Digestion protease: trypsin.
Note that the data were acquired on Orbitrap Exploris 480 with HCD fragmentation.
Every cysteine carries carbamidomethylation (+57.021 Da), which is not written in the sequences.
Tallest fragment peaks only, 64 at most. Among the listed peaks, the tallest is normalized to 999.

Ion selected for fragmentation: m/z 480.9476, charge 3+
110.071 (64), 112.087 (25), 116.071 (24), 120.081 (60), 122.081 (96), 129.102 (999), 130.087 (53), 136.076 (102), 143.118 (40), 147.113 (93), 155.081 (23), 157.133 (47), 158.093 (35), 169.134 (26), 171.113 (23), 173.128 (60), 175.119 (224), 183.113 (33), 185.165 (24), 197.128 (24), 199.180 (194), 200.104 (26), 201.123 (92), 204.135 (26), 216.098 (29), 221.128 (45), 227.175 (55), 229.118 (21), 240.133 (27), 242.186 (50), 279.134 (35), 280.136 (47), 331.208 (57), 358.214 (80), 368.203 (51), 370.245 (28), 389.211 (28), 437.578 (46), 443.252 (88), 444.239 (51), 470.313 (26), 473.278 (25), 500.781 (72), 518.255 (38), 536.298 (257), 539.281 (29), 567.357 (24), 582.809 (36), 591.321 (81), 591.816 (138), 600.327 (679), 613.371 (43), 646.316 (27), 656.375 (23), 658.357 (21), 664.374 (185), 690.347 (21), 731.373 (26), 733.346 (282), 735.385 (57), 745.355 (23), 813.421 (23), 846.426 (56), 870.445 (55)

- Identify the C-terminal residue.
  R = arginine.

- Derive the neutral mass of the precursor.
  The calculation (m/z − 1.00728) × 3 returns 1439.821 Da.

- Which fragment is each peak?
  y1 = 175.12, y3 = 331.21, y6^2+ = 358.21, y8^2+ = 444.24, y9^2+ = 500.78, y10^2+ = 536.30, y11^2+ = 600.33, y12^2+ = 664.37, y12^3+ = 443.25, b2 = 242.19, b3 = 370.25, y1-NH3 = 158.09, y7-NH3 = 813.42, y8-NH3 = 870.45, y11-H2O^2+ = 591.32, y11-NH3^2+ = 591.82, immonium R-NH3 = 112.09

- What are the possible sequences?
  IKQALGDRVEGVR - 0.99